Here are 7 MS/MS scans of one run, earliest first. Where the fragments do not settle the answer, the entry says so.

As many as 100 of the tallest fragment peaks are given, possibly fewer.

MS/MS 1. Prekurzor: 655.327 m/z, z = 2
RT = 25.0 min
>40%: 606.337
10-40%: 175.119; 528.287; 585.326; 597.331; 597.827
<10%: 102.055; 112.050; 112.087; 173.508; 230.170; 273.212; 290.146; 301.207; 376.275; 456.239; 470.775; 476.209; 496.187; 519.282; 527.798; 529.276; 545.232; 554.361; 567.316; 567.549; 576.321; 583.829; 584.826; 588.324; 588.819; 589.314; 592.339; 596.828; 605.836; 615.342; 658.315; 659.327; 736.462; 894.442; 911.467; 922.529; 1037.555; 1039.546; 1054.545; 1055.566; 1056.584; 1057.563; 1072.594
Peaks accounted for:
175.119 y1
290.146 y2
476.209 y4
301.207 b1
554.361 b3
545.232 y5-H3PO4
658.315 y6-H3PO4
911.467 y8-H3PO4
456.239 y8-H3PO4²⁺
736.462 b5-H3PO4
922.529 b7-H3PO4
1037.555 b8-H3PO4
519.282 b8-H3PO4²⁺
273.212 a1
606.337 parent-H3PO4²⁺
102.055 immonium E
112.087 immonium R-NH3
230.170 whole tag
Shortlist:
- [TMT6plex]-APRIS[Phospho]GEDR	very strong
Cleavages seen: 5 of 8
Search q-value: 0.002

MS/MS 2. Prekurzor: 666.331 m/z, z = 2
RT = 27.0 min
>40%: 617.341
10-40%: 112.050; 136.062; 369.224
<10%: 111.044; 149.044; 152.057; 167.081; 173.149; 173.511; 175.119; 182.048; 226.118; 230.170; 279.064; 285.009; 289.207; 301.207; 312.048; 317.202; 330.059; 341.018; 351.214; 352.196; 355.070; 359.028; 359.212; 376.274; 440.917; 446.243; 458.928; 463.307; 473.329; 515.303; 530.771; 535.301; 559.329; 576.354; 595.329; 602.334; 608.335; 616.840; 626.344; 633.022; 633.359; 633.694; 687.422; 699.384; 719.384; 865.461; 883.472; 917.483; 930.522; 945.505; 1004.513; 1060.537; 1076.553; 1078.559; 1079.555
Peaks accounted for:
175.119 y1
369.224 y3
317.202 b1
515.303 b3
699.384 b5
351.214 y3-H2O
352.196 y3-NH3
535.301 y5-H3PO4
719.384 y7-H3PO4
917.483 y9-H3PO4
865.461 b7-H3PO4
289.207 a1
617.341 parent-H3PO4²⁺
230.170 whole tag
Shortlist:
- [TMT6plex]-SPTPSPS[Phospho]PPR	very strong
Cleavages seen: 5 of 9
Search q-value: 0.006

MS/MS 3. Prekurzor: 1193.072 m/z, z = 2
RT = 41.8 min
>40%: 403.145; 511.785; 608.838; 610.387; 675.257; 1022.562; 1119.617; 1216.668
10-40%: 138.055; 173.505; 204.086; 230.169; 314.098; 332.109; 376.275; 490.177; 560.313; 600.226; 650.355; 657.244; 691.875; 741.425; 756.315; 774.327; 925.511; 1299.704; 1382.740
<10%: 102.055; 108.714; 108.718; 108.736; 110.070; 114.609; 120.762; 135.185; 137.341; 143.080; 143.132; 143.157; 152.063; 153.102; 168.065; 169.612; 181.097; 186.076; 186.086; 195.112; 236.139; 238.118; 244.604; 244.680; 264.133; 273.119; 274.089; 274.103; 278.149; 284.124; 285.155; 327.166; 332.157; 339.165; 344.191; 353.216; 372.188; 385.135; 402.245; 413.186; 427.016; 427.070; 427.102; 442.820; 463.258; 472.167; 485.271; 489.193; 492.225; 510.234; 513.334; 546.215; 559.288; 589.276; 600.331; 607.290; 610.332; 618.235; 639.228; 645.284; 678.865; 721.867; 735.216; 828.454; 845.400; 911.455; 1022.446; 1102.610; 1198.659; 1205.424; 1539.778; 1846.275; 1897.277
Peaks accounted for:
376.275 y1
513.334 y2
610.387 y3
741.425 y4
828.454 y5
925.511 y6
1022.562 y7
1119.617 y8
1216.668 y9
332.109 b3
403.145 b4
490.177 b5
618.235 b6
675.257 b7
774.327 b8
1198.659 y9-H2O
1299.704 y10-H3PO4
650.355 y10-H3PO4²⁺
314.098 b3-H2O
385.135 b4-H2O
472.167 b5-H2O
600.226 b6-H2O
657.244 b7-H2O
756.315 b8-H2O
102.055 a1
186.086 int(QG)
195.112 int(PP)
273.119 int(SQG)
274.103 int(SDA)
285.155 int(QGV)
372.188 int(SQGV)
413.186 int(PPSM)
510.234 int(PPPSM)
607.290 int(PPPPSM)
110.070 immonium H
230.169 whole tag
Shortlist:
- [Acetyl]-SSDASQGVITT[Phospho]PPPPSMPHK[TMT6plex]	very strong
Cleavages seen: 15 of 19

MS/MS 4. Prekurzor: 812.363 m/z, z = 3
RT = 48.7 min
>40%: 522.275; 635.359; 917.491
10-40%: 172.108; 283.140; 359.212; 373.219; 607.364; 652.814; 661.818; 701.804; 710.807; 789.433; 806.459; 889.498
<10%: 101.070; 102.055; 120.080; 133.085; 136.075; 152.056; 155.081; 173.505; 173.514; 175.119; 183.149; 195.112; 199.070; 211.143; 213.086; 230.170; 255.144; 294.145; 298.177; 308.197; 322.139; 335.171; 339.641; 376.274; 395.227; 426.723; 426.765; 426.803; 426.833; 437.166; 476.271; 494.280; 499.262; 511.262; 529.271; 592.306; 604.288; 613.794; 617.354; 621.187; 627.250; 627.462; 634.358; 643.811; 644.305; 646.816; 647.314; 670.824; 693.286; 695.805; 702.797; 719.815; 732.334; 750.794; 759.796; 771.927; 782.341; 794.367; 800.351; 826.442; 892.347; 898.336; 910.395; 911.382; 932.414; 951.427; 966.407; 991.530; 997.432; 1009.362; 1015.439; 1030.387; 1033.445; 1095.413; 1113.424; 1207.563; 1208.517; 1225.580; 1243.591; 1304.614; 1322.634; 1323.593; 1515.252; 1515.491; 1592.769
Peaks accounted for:
175.119 y1
373.219 y3
627.250 y5
759.796 y13²⁺
359.212 b1
522.275 b2
635.359 b3
789.433 b5
917.491 b6
529.271 y5-H3PO4
644.305 y6-H3PO4
898.336 y8-H3PO4
1113.424 y10-H3PO4
710.807 y13-H3PO4²⁺
750.794 y13-H2O²⁺
892.347 y16-NH3²⁺
617.354 b3-H2O
494.280 a2
607.364 a3
889.498 a6
155.081 int(PG)
183.149 int(IP-CO)
195.112 int(PP)
211.143 int(IP)
283.140 int(PGQ)
298.177 int(PLS)
308.197 int(PPL)
395.227 int(PPLS)
101.070 immonium Q
102.055 immonium E
136.075 immonium Y
230.170 whole tag
Shortlist:
- [TMT6plex]-EYIPGQPPLSQSS[Phospho]DSS[Phospho]PTR	weak
- [TMT6plex]-EYIPGQPPLSQS[Phospho]SDSS[Phospho]PTR	very weak
- [TMT6plex]-EYIPGQPPLSQSS[Phospho]DS[Phospho]SPTR	very weak
- [TMT6plex]-EYIPGQPPLSQS[Phospho]SDS[Phospho]SPTR	very weak
The fragments leave the site open.

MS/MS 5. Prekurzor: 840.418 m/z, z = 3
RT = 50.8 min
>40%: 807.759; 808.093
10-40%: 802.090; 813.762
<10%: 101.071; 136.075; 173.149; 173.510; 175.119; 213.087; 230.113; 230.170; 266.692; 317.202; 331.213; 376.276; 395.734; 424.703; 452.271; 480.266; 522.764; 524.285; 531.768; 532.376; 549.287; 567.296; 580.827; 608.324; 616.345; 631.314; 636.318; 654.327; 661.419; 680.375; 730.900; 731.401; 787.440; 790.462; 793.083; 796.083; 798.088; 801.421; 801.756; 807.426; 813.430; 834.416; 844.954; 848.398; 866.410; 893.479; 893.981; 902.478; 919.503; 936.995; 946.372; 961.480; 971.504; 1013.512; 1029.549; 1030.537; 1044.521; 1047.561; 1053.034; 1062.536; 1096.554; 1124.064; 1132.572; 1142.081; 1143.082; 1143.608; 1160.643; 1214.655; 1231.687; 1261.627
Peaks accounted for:
175.119 y1
532.376 y2
266.692 y2²⁺
661.419 y3
331.213 y3²⁺
790.462 y4
395.734 y4²⁺
919.503 y5
1047.561 y6
524.285 y6²⁺
1160.643 y7
580.827 y7²⁺
1231.687 y8
616.345 y8²⁺
680.375 y9²⁺
730.900 y10²⁺
787.440 y11²⁺
844.954 y12²⁺
893.479 y13²⁺
317.202 b1
480.266 b2
567.296 b3
946.372 b6
902.478 y5-NH3
1029.549 y6-H2O
1030.537 y6-NH3
1214.655 y8-NH3
971.504 y15-H3PO4²⁺
1053.034 y16-H3PO4²⁺
549.287 b3-H2O
636.318 b4-H3PO4
848.398 b6-H3PO4
961.480 b7-H3PO4
1062.536 b8-H3PO4
1261.627 b10-H3PO4
452.271 a2
807.759 parent-H3PO4³⁺
834.416 parent-H2O³⁺
213.087 int(PD)
230.113 int(TQ)
101.071 immonium Q
136.075 immonium Y
230.170 whole tag
731.401 y10²⁺ iso1
808.093 parent-H3PO4³⁺ iso1
893.981 y13²⁺ iso1
Shortlist:
- [TMT6plex]-SYSS[Phospho]PDITQAIQEEEK[TMT6plex]R	moderate
- [TMT6plex]-SYS[Phospho]SPDITQAIQEEEK[TMT6plex]R	very weak
The fragments leave the site open.

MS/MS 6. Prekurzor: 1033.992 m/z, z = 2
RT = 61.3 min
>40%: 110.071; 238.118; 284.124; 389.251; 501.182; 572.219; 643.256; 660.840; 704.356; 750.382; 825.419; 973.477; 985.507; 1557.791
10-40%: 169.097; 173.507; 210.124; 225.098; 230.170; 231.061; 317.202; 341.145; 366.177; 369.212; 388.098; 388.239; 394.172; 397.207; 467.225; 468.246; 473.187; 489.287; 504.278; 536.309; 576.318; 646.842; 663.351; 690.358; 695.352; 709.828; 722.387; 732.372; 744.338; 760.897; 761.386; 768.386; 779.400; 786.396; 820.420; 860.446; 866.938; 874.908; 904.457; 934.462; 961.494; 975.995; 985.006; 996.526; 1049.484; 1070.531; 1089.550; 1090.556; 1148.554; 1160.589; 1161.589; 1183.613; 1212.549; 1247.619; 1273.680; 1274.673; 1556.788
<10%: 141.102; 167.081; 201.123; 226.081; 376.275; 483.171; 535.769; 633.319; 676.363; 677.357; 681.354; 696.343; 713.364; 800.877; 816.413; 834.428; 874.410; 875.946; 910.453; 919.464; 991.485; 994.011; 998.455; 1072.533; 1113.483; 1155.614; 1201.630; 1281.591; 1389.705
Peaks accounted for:
786.396 y7
996.526 y9
317.202 b1
388.239 b2
489.287 b3
576.318 b4
663.351 b5
750.382 b6
904.457 b8
1281.591 b11
709.828 b12²⁺
874.410 b15²⁺
201.123 y2-H2O
768.386 y7-H2O
732.372 b6-H2O
973.477 b9-H3PO4
1070.531 b10-H3PO4
1183.613 b11-H3PO4
660.840 b12-H3PO4²⁺
704.356 b13-H3PO4²⁺
744.338 b13-H2O²⁺
760.897 b14-H3PO4²⁺
800.877 b14-H2O²⁺
825.419 b15-H3PO4²⁺
875.946 b16-H3PO4²⁺
919.464 b17-H3PO4²⁺
722.387 a6
985.006 parent-H3PO4²⁺
467.225 int(HSLE)
677.357 int(PLHSLE)
110.071 immonium H
230.170 whole tag
874.908 b15²⁺ iso1
985.507 parent-H3PO4²⁺ iso1
Shortlist:
- [TMT6plex]-SATSSSPGS[Phospho]PLHSLETSL	weak
- [TMT6plex]-SATSSSPGS[Phospho]PIHSLETSL	weak
Leucine and isoleucine cannot be told apart here.

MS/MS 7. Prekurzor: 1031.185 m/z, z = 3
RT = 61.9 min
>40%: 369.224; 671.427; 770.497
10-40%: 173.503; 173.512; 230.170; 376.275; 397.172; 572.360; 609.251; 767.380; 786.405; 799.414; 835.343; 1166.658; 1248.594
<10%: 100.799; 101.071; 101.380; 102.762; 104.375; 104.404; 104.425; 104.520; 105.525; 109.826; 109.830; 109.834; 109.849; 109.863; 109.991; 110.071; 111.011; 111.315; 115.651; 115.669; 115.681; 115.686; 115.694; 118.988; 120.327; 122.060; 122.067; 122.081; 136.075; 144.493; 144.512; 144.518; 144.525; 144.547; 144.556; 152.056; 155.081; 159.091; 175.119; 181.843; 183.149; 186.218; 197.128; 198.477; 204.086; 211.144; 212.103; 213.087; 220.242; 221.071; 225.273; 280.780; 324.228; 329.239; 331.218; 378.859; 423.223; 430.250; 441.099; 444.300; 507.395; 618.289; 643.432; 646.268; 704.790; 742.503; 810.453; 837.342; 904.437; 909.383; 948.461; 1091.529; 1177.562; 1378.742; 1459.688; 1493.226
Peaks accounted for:
175.119 y1
369.224 y3
909.383 y9
331.218 b1
444.300 b2
572.360 b3
671.427 b4
770.497 b5
1166.658 b9
1378.742 b11
948.461 y10-H3PO4
643.432 a4
742.503 a5
183.149 int(PL-CO)
197.128 int(VP)
211.144 int(PL)
213.087 int(DP)
324.228 int(PLL)
397.172 int(PPSD)
423.223 int(PDPL)
609.251 int(PPSDPD)
101.071 immonium Q
110.071 immonium H
159.091 immonium W
230.170 whole tag
Shortlist:
- [TMT6plex]-TLQVVPPSDPDPLLASWHGGTGTS[Phospho]PPR	moderate
- [TMT6plex]-TLQVVPPSDPDPLLASWHGGT[Phospho]GTSPPR	very weak
The fragments leave the site open.

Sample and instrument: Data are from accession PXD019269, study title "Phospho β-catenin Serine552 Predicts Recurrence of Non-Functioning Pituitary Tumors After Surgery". Sample species: Homo sapiens. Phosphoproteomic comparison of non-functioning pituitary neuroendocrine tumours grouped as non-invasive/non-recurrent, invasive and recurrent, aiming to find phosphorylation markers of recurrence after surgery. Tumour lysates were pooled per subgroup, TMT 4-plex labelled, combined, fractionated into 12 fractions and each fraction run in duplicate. Sample details: material: pituitary tumour tissue; clinical group: non-functioning pituitary tumour; extract: TiO2 phosphopeptide enrichment; tmt channels: non-invasive/non-recurrent (126), invasive (127, 129), recurrent (130); fraction: bRPLC fraction 7. The enzyme used for digestion was trypsin. Instrument used: LTQ Orbitrap. Fragmentation used: HCD.